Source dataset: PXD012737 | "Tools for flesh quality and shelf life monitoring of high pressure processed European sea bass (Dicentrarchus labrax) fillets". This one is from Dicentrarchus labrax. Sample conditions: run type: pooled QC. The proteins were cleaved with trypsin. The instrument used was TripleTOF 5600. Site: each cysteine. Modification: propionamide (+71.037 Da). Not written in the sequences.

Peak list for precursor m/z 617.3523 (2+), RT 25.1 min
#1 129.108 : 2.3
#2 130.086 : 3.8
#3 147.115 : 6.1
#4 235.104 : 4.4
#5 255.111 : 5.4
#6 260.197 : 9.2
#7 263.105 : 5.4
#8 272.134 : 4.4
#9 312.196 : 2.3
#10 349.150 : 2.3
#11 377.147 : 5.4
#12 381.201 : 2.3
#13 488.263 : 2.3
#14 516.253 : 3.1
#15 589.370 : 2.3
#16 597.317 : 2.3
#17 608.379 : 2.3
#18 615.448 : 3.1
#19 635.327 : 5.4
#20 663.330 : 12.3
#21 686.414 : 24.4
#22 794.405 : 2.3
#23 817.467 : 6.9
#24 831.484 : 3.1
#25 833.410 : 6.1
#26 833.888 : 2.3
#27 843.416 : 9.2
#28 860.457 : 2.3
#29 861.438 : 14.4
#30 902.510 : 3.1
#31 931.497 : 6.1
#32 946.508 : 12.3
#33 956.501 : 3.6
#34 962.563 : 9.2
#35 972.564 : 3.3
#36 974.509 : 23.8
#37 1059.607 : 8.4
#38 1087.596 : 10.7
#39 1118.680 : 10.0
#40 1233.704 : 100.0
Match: DRPFFPTLIK - 0.99
Modifications: none | Formula: C60H92N14O14 | Calculated monoisotopic mass: 1232.6917 Da | Error: -1.4 ppm | Explained intensity: 67% | Bonds covered: 7 of 9 | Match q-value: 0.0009 | Measured neutral mass: 1232.690 Da
What each peak is: {"1233.704": "parent", "974.509": "b8", "861.438": "b7", "663.330": "b5", "1087.596": "b9", "1118.680": "y9", "843.416": "b7-H2O", "260.197": "y2", "962.563": "y8", "147.115": "y1", "255.111": "b2-NH3", "635.327": "a5", "272.134": "b2", "130.086": "y1-NH3", "956.501": "b8-H2O", "516.253": "b4", "488.263": "a4"}